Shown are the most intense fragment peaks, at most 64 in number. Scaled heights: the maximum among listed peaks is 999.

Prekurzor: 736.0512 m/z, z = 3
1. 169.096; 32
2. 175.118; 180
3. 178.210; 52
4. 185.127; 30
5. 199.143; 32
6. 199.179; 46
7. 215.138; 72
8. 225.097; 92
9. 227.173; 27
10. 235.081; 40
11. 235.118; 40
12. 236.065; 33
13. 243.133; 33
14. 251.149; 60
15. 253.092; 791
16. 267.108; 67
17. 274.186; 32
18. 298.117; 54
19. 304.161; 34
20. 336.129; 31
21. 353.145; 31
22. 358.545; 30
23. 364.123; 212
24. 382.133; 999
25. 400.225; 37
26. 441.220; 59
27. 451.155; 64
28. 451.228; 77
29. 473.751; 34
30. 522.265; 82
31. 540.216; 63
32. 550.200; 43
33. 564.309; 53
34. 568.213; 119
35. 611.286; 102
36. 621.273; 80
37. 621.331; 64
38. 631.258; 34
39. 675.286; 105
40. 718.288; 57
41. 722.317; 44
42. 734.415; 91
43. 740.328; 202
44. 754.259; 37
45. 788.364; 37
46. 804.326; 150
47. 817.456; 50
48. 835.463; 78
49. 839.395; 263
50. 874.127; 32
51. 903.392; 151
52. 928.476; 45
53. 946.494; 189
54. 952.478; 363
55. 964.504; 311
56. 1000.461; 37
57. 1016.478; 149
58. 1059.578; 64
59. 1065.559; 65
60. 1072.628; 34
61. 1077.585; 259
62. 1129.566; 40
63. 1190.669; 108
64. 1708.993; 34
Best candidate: EIAHLGLTELILVESM[Oxidation]HER 99%
Modifications: oxidation on M16 | Molecular formula: C96H160N26O31S | Calculated monoisotopic mass: 2205.1464 Da | Intensity explained: 48% | Cleavages seen: 15 of 18 | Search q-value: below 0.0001 | Protein match: Cytokinin riboside 5'-monophosphate phosphoribohydrolase (Fjoh_4702, A5FAR5) | Precursor neutral mass: 2205.132 Da
Identified fragments: 175.118 -> y1, 215.138 -> a2, 243.133 -> b2, 304.161 -> y2, 441.220 -> y3, 451.228 -> b4, 473.751 -> b9-H2O^2, 564.309 -> b5, 611.286 -> y5-CH4SO, 621.331 -> b6, 675.286 -> y5, 734.415 -> b7, 740.328 -> y6-CH4SO, 804.326 -> y6, 817.456 -> b8-H2O, 835.463 -> b8, 839.395 -> y7-CH4SO, 903.392 -> y7, 946.494 -> b9-H2O, 952.478 -> y8-CH4SO, 964.504 -> b9, 1016.478 -> y8, 1059.578 -> b10-H2O, 1065.559 -> y9-CH4SO, 1077.585 -> b10, 1129.566 -> y9, 1190.669 -> b11

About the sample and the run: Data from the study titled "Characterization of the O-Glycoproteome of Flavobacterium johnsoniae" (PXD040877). The sample was obtained from Flavobacterium johnsoniae UW101. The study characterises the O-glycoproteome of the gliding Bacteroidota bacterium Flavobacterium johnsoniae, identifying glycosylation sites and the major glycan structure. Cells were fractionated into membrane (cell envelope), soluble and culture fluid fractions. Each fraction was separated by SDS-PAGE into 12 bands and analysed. Cleavage enzyme: trypsin. Instrument for these spectra: Orbitrap Fusion Lumos.